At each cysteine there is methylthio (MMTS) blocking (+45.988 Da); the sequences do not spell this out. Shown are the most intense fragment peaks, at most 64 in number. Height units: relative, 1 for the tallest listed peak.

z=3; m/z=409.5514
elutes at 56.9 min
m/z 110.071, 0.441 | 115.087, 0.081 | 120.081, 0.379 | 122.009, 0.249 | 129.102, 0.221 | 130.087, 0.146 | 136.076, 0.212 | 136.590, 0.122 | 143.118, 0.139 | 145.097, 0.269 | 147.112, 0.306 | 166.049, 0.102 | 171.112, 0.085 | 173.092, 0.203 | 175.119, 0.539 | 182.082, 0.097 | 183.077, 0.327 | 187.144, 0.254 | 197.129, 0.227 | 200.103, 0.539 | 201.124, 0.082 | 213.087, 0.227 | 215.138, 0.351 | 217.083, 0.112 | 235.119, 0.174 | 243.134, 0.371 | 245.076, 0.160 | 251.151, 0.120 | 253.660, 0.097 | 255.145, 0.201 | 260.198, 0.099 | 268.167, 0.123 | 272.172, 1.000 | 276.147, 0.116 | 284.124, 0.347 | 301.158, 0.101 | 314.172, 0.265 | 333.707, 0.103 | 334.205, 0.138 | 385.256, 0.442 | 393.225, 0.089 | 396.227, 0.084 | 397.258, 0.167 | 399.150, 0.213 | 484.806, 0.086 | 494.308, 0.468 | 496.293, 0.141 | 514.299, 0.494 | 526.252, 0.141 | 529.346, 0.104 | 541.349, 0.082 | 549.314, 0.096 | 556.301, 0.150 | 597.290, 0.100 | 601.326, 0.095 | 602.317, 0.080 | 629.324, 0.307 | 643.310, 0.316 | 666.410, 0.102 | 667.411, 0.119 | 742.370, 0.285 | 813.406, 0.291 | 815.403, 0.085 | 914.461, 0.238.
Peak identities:
147.112,y_1 +K
260.198,y_2 +I
397.258,y_3 +H
494.308,y_4 +P
643.310,y_5 +C
742.370,y_6 +V
813.406,y_7 +A
914.461,y_8 +T
200.103,b_2 +AQ
129.102,y_1-H2O
130.087,y_1-NH3
183.077,b_2-NH3
396.227,b_4-H2O
110.071,immonium H
First choice: AQITAVCPHIK
Match probability: 0.99
Modifications: only the fixed ones
Elemental formula: C53H91N15O14S2
Mass error: +1.0 ppm
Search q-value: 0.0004
Organism: Rattus norvegicus

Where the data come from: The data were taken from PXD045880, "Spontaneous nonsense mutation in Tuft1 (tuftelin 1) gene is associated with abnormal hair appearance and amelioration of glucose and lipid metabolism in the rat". Source organism: Rattus norvegicus. Conditions of this sample: strain: BXH6 recombinant inbred; material: liver; genotype: wild type. Enzyme used for proteolysis: trypsin. Spectra were acquired by HCD fragmentation; the instrument was Orbitrap Exploris 480.